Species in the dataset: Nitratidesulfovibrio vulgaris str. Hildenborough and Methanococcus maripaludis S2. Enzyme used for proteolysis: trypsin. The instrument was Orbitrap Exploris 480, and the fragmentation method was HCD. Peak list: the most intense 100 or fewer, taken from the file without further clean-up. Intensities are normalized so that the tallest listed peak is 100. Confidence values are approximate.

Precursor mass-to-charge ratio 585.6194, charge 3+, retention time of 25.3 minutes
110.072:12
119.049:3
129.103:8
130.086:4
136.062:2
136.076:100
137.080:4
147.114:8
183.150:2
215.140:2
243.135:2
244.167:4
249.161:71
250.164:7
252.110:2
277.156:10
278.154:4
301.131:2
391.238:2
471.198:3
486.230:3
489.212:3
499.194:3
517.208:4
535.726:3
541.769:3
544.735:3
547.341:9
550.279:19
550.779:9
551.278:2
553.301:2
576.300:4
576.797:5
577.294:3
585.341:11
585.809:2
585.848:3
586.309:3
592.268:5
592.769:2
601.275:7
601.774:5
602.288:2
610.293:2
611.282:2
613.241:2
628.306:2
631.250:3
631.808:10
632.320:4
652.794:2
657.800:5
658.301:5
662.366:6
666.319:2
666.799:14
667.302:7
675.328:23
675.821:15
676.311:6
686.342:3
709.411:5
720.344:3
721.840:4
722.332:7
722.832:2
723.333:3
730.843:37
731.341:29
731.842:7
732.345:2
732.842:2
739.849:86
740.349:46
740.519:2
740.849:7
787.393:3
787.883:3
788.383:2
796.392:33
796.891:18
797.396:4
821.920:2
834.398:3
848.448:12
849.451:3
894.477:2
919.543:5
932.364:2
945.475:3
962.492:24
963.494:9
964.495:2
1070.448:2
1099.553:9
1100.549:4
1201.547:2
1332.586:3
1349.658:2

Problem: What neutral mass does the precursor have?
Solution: (m/z − 1.00728) × 3 = 1753.836 Da.

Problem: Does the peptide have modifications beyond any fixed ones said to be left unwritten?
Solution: No reportable modification.

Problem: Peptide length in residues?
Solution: The peptide has 13 residues.

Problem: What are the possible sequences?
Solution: YIESYHNWDRLMK
Conf.: firm
Competing matches: none close

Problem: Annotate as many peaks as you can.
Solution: y1 at 147.114; y2 at 278.154; y3 at 391.238; y4 at 547.341; y5 at 662.366; y6 at 848.448; y7 at 962.492; y8 at 1099.553; y8++ at 550.279; y9++ at 631.808; y10 at 1349.658; y10++ at 675.328; y11++ at 739.849; y12++ at 796.392; b2 at 277.156; y1-H2O at 129.103; y1-NH3 at 130.086; y8-NH3++ at 541.769; y10-H2O++ at 666.319; y12-H2O++ at 787.393; y12-NH3++ at 787.883; b11-NH3++ at 730.843; a2 at 249.161; internal-IE-CO at 215.140; internal-IE at 243.135; internal-HN at 252.110; internal-YH at 301.131; internal-ESYH at 517.208; H immonium at 110.072; Y immonium at 136.076; Y immonium 13C at 137.080; a2 13C at 250.164; y8++ 13C at 550.779; y8++ 13C2 at 551.278; b11-NH3++ 13C at 731.341; b11-NH3++ 13C2 at 731.842; b11-NH3++ 13C3 at 732.345; y11++ 13C at 740.349; y11++ 13C2 at 740.849; y12-NH3++ 13C at 788.383; y12++ 13C at 796.891; y12++ 13C2 at 797.396; y6 13C at 849.451; y7 13C at 963.494; y7 13C2 at 964.495; y8 13C at 1100.549

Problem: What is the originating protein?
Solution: Fructose-1,6-bisphosphatase (glpX, Q72BU5, Nitratidesulfovibrio vulgaris), residues 308 to 320.